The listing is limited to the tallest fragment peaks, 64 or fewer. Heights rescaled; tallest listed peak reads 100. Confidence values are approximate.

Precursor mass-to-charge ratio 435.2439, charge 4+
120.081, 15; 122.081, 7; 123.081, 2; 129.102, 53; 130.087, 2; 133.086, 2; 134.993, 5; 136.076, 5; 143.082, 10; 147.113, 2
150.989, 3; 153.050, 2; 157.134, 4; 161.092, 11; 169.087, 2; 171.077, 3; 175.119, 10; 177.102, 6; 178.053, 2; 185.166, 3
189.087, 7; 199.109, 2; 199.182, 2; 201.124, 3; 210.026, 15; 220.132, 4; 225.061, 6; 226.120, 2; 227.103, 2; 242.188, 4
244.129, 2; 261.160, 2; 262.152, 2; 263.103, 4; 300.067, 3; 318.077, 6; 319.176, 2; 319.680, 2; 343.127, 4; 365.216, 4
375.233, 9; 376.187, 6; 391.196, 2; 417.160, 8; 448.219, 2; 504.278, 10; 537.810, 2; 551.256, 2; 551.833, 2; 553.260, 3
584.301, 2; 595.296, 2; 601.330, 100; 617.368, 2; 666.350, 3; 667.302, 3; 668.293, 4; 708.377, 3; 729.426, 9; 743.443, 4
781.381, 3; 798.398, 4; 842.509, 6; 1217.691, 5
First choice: STGFKDFLLKPELSR
Confidence: 99%
Lower-ranked matches: none close
Modifications: none | Formula: C80H128N20O23 | Calculated monoisotopic mass: 1736.9461 Da | Precursor mass error: +0.2 ppm | Intensity explained: 53% | Backbone bonds with an ion: 10 of 14 | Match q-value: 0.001 | Source protein: ATP-dependent RNA helicase SUB2 (SUB2, Q07478) | Location: 61-75 | Protein's organism: Saccharomyces cerevisiae | Cleavage: one end was not made by the enzyme | Residues whose order the peaks leave open: S1-T2, G3-K5, F7-L8
Annotation: y5 601.33, immonium F 120.08, a2 161.09, y4 504.28, y1 175.12, y6 729.43, y3 375.23, b2 189.09, internal DFL 376.19, y7 842.51, y10 1217.69, y6^2 365.22, internal LK 242.19, internal DF 263.10, internal LS 201.12, b2-18 171.08, internal PE 227.10, internal GFKD 448.22, internal PE-28 199.11, y9^2 551.83, y2 262.15, internal FL 261.16, y4-17^2 244.13, internal FKD 391.20, y5-17 584.30

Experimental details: Organisms in this study: Chlamydomonas reinhardtii and Saccharomyces cerevisiae. The study asks how the ER membrane protein Ema19 affects the fate of mitochondrial precursor proteins that fail to be imported in yeast. Proteins were cut into peptides with trypsin. Acquisition was done on Q Exactive HF. Where isotope peaks gave a fragment's charge, it was converted to its singly charged m/z.